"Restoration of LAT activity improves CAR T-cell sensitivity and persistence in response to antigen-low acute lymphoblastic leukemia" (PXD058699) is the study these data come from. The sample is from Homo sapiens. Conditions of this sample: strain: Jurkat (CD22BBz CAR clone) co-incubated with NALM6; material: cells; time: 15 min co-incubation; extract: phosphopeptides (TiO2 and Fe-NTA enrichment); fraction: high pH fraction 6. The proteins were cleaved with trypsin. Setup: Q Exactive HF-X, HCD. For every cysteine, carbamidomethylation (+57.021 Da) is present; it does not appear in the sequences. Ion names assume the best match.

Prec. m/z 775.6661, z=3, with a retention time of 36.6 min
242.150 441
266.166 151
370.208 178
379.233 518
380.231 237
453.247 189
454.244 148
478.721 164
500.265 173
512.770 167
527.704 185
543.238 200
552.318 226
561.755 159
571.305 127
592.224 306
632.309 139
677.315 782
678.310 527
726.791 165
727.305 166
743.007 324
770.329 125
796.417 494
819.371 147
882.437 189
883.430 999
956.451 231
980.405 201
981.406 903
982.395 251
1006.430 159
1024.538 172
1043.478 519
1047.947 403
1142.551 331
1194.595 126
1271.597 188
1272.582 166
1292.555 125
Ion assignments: y2 (266.166); y8++ (478.721); y4 (500.265); b8++ (527.704); b9-H3PO4++ (543.238); y5 (571.305); b9++ (592.224); parent-H3PO4+++ (743.007); y7 (796.417); b7-H3PO4 (819.371); y8 (956.451); y17++ (1006.430); y9 (1043.478); y18-H3PO4++ (1047.947); y10 (1142.551); y11 (1271.597)
Potential peptides:
- K[Label:2H(4)]T[Phospho]EEESEHEVSCPQASFDK[Label:2H(4)] (confidence 70%)
- K[Label:2H(4)]TEEES[Phospho]EHEVSCPQASFDK[Label:2H(4)] (confidence 30%)
Species: Homo sapiens